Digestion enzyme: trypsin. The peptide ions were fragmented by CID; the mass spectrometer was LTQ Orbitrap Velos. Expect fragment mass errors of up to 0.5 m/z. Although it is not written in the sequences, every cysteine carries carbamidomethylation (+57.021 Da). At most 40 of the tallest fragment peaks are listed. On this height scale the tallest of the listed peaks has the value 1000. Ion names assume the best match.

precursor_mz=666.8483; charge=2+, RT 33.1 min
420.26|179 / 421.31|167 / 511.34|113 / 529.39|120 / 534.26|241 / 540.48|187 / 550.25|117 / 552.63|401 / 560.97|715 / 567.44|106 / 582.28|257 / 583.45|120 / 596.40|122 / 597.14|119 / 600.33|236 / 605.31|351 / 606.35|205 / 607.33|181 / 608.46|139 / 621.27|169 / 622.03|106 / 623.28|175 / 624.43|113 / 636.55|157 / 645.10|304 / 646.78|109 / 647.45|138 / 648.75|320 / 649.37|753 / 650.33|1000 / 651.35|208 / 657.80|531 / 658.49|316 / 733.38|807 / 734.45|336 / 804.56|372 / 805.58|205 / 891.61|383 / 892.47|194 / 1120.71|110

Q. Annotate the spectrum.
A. 420.26 y4+, 534.26 y5+ +N, 605.31 y6+ +A, 733.38 y8+ +GA, 804.56 y9+ +A, 891.61 y10+ +S, 1120.71 y12+ +TQ, 560.97 y12++, 529.39 b5+, 600.33 b6+ +A, 511.34 b5-H2O+, 582.28 b6-H2O+, 657.80 precursor-H2O++, 583.45 b6-H2O+ isotope, 734.45 y8+ isotope, 805.58 y9+ isotope, 892.47 y10+ isotope

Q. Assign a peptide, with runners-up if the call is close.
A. LVTQSAGAANTSGR [0.99]